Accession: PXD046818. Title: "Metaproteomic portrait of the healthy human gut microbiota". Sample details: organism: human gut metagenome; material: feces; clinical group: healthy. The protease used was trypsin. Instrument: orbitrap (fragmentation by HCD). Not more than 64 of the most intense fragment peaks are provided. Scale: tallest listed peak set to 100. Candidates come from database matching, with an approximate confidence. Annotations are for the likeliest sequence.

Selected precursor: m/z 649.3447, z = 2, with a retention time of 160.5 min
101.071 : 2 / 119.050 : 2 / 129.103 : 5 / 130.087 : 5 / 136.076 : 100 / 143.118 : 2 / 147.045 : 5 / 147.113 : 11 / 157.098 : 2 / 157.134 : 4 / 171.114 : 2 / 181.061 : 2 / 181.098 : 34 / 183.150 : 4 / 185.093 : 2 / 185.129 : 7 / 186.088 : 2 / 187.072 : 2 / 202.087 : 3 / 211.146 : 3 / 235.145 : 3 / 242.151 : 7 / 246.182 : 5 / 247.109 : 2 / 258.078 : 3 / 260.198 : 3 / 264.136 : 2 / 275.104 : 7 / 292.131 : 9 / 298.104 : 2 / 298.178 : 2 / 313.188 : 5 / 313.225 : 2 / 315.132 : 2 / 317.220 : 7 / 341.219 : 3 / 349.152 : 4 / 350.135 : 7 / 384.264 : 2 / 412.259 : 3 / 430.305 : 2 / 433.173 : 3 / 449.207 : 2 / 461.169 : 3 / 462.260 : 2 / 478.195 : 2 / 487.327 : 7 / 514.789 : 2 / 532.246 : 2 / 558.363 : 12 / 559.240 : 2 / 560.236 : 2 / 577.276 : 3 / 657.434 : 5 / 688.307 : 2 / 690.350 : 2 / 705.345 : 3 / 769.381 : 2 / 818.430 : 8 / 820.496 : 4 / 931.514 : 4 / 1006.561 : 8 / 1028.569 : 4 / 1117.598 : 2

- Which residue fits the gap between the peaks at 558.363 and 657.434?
  A difference of 99.071 is observed; it matches valine (V), residue mass 99.068.

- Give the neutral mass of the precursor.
  Computed: 1296.675 Da. Method: (m/z − 1.00728) × 2.

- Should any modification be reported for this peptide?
  No, there is none to report.

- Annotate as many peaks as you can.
  101.071 is Imm-Q; 129.103 is y(1)-18; 130.087 is y(1)-17; 136.076 is Imm-Y; 143.118 is internal VA-28; 147.113 is y(1); 157.134 is internal LA-28; 171.114 is internal VA; 185.129 is internal LA; 186.088 is internal QG; 187.072 is internal GE; 242.151 is internal AGL; 246.182 is y(2); 264.136 is a(2); 275.104 is b(2)-17; 292.131 is b(2); 313.188 is internal AGLA; 315.132 is internal QGE; 317.220 is y(3); 341.219 is internal VAGL; 349.152 is b(3); 350.135 is internal GEY; 430.305 is y(4); 449.207 is internal GEYV; 461.169 is b(4)-17; 478.195 is b(4); 487.327 is y(5); 558.363 is y(6); 657.434 is y(7); 820.496 is y(8); 1006.561 is y(10); 1117.598 is y(11)-17

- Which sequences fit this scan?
  YQGEYVAGLAVK
Match probability: 99%
Alternatives: none found

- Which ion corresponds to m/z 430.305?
  Identity of m/z 430.305: y(4) - the last 4 residues (LAVK), charge 1+.